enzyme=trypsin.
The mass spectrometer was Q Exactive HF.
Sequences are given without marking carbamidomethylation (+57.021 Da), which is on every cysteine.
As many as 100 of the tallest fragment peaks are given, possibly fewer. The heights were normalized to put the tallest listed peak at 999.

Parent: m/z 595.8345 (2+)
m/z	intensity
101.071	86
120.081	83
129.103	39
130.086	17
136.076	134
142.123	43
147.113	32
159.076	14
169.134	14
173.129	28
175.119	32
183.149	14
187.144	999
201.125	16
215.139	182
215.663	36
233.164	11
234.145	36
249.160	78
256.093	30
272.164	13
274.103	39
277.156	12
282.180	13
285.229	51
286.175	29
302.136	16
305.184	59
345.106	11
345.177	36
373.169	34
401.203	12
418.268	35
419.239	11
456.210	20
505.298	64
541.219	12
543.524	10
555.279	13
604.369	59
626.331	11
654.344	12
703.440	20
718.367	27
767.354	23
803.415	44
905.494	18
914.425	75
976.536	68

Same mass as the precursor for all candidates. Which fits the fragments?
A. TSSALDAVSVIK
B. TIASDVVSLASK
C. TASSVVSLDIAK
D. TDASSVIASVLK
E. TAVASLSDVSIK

Candidate B, TIASDVVSLASK.

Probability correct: 99%
Peaks accounted for:
  147.113 y1 +K
  234.145 y2 +S
  305.184 y3 +A
  418.268 y4 +L
  505.298 y5 +S
  604.369 y6 +V
  703.440 y7 +V
  905.494 y9 +SD
  976.536 y10 +A
  215.139 b2 +TI
  286.175 b3 +A
  129.103 y1-H2O
  130.086 y1-NH3
  187.144 a2
  159.076 internal-AS
  173.129 internal-SL-CO
  201.125 internal-SL
  256.093 internal-ASD-H2O
  274.103 internal-ASD
  302.136 internal-SDV
  401.203 internal-SDVV